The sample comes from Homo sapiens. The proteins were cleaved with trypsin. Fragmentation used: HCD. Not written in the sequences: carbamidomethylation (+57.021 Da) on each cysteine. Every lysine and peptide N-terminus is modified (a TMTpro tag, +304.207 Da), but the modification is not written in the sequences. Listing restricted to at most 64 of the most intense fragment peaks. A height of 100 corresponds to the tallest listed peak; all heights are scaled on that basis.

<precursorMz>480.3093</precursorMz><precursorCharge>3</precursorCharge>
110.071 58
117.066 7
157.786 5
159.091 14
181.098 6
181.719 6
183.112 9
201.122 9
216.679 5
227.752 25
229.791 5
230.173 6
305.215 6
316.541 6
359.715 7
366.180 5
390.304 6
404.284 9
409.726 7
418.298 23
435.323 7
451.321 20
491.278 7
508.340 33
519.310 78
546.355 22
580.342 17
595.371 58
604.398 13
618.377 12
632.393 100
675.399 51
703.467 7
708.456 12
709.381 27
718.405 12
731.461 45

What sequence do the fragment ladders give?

The precursor has m/z 480.3093 and charge 3+, which gives a neutral mass of 1437.906 Da.

y-ion ladder, read starting at the C-terminus, from H2O plus a proton (19.018):
y1 451.321: +432.303 = K(+304.21)
y2 508.340: +57.019 = G
y3 595.371: +87.031 = S
y4 708.456: +113.085 = L/I
Last y ion to MH+: 730.46 = a stretch that the mass alone does not identify

b series from the N-terminal end, starting value H+ (1.007):
b1 404.284: +403.277 = V with the terminal +304.21
b2 519.310: +115.026 = D
b3 632.393: +113.083 = L/I
b4 731.461: +99.068 = V

The peptide in the match is VDLVLSGK, at 1437.905 Da by calculation. The masses do not tell L from I, so that choice is not read from the ladders.

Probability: 0.99
Labelled peaks: LS-H2O internal 183.112, LS internal 201.122, intact tag 305.215, b1+ 404.284, y1+ 451.321, y2+ 508.340, b2+ 519.310, y3+ 595.371, a3+ 604.398, b3+ 632.393, a4+ 703.467, y4+ 708.456, b4+ 731.461